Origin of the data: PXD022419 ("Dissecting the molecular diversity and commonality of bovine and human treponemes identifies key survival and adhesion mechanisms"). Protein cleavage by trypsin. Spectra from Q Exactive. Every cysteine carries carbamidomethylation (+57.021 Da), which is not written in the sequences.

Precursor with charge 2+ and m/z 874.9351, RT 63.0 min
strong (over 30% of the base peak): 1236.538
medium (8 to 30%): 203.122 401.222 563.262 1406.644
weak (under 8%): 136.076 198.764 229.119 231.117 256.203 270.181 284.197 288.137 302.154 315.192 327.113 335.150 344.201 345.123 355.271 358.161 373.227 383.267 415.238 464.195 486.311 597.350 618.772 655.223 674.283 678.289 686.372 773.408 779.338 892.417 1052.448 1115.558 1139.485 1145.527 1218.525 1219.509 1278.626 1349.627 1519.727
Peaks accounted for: y6 = 686.372 | y7 = 773.408 | y10 = 1115.558 | y11 = 1278.626 | b2 = 229.119 | b3 = 358.161 | Imm-Y = 136.076
Putative peptide: LDELYDNLSPDDLVK
Conf.: good, 90%
Runners-up: none found
Calculated monoisotopic mass: 1747.8516 Da | Precursor error: +2.3 ppm | Explained intensity: 8% | Backbone bonds with an ion: 6 of 14 | Protein match: ATP-dependent Clp protease ATP-binding subunit ClpX (clpX, A0A0B7GR45) | Location: 278-292 | Measured neutral mass: 1747.856 Da | Order not shown by the fragments: L1-D2, D6-L8, P10-K15
Probably mixed in: MVIGIPSCITDVECR, charge 2, m/z 875.42; its peaks: b2 = 231.117 | y2 = 335.150 | b3 = 344.201 | b4 = 401.222 | y3 = 464.195 | y4 = 563.262 | y5 = 678.289 | y6 = 779.338 | y7 = 892.417 | y8 = 1052.448 | y9 = 1139.485 | y10 = 1236.538 | y11 = 1349.627 | y12 = 1406.644 | y13 = 1519.727